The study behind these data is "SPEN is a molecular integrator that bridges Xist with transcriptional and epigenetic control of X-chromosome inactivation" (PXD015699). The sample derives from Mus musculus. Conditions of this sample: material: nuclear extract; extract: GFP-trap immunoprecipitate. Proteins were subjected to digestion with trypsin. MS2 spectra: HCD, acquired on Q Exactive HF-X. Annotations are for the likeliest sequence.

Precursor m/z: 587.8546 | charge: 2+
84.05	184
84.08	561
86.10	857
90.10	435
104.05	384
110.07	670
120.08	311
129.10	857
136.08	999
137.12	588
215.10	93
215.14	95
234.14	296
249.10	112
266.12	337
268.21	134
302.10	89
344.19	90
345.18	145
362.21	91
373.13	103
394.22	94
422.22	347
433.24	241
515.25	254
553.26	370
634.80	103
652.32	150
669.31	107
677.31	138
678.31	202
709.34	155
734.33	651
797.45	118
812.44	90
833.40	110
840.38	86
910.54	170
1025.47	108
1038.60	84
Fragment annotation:
268.21,y2 +LK(+8)
797.45,y7
910.54,y8 +L
1038.60,y9 +Q
137.12,y1-H2O
84.05,immonium E-H2O
86.10,immonium L/I
Rank 1: K(+8)QLADETLLK(+8)
Chance of being right: 65%
Not ruled out: something unlisted [35%]
Neutral mass: 1173.695 Da